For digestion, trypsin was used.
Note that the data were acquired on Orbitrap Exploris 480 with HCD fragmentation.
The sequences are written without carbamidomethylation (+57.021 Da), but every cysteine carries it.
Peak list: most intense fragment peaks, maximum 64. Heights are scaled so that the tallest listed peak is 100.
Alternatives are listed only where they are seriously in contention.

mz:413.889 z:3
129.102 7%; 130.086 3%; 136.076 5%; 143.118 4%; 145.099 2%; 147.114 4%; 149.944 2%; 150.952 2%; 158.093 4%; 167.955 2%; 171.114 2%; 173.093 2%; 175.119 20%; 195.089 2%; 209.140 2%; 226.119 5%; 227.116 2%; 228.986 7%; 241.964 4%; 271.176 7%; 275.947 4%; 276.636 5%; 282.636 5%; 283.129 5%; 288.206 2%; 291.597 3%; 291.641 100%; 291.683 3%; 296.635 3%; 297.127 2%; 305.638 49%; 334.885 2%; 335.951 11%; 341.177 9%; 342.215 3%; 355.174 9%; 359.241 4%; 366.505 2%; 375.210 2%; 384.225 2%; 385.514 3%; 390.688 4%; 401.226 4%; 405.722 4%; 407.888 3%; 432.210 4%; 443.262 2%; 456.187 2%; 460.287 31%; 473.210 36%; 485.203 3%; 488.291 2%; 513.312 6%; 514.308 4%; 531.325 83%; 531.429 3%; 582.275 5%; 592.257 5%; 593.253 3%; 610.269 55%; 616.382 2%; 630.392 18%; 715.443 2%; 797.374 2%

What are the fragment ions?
[(143.118, "internal-VA-CO"), (145.099, "internal-AT-CO"), (158.093, "y1-NH3"), (171.114, "internal-VA"), (173.093, "internal-AT"), (175.119, "y1"), (227.116, "b2-NH3"), (271.176, "y2-NH3"), (288.206, "y2"), (296.635, "b5-H2O²⁺"), (297.127, "b5-NH3²⁺"), (305.638, "b5²⁺"), (342.215, "y3-NH3"), (355.174, "b6²⁺"), (359.241, "y3"), (390.688, "b7²⁺"), (407.888, "prec-H2O³⁺"), (432.210, "b8-H2O²⁺"), (443.262, "y4-NH3"), (456.187, "b4-NH3"), (460.287, "y4"), (473.210, "b4"), (513.312, "y5-H2O"), (531.325, "y5"), (582.275, "a5"), (592.257, "b5-H2O"), (610.269, "b5"), (630.392, "y6")]

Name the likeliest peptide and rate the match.
  SRNDHVATALR - 99%

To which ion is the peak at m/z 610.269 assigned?
The peak at m/z 610.269 is assigned to b5, which represents the first 5 residues (SRNDH), charge 1+.

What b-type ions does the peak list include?
b4, b5, b6 and b7.

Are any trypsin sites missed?
1; cleavage was missed after R2.